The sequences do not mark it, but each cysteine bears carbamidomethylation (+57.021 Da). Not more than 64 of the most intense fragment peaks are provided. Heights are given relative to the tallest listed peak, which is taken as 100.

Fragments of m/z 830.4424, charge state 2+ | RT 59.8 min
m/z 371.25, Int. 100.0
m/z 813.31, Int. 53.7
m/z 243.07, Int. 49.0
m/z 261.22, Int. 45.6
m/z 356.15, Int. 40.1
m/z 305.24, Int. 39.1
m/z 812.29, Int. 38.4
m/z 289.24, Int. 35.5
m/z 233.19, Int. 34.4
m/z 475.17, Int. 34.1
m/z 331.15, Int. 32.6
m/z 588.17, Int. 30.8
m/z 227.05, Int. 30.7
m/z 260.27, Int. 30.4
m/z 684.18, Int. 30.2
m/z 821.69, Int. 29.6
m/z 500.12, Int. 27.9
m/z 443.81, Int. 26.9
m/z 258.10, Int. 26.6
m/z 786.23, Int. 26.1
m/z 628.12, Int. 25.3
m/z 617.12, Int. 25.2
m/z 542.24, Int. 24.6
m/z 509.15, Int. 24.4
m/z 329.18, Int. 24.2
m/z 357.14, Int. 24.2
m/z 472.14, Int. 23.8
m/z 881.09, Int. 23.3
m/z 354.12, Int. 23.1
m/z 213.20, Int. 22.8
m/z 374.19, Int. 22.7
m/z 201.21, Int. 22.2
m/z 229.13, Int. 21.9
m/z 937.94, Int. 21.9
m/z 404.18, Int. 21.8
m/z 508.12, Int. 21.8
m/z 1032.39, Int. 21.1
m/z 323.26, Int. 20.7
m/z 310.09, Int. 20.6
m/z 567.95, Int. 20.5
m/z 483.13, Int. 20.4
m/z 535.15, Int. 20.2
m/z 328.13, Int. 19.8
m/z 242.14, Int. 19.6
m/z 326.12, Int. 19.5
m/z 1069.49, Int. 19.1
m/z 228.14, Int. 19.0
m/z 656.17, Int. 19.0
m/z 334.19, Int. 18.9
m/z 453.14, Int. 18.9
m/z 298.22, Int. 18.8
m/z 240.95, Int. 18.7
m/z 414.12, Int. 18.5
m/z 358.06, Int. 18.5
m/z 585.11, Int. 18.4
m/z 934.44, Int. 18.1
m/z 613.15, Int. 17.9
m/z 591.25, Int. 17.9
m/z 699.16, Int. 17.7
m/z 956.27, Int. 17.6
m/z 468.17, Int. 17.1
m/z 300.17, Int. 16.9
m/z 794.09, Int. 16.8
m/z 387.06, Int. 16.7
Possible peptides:
* CPIEQAEQLFIALK - 99%
PTMs: only the fixed ones | Chemical formula: C75H122N18O22S | Error: +0.0 ppm | Bonds covered: 9 of 13
Peak assignments:
y2-H2O: 242.14
b2: 258.10
y2: 260.27
y3: 331.15
b3: 371.25
a4: 472.14
b4: 500.12
y5: 591.25
b5: 628.12
b6: 699.16
precursor-H2O²⁺: 821.69
b8: 956.27
y9: 1032.39
b9: 1069.49

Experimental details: Sample species: Bacillus subtilis subsp. subtilis NCIB 3610 = ATCC 6051 = DSM 10. Conditions of this sample: strain: NCIB 3610; material: pellicle biofilm cells; time: 32 h. Digested with trypsin. Fragment ions were generated by HCD. Expect fragment mass errors of up to 0.5 m/z.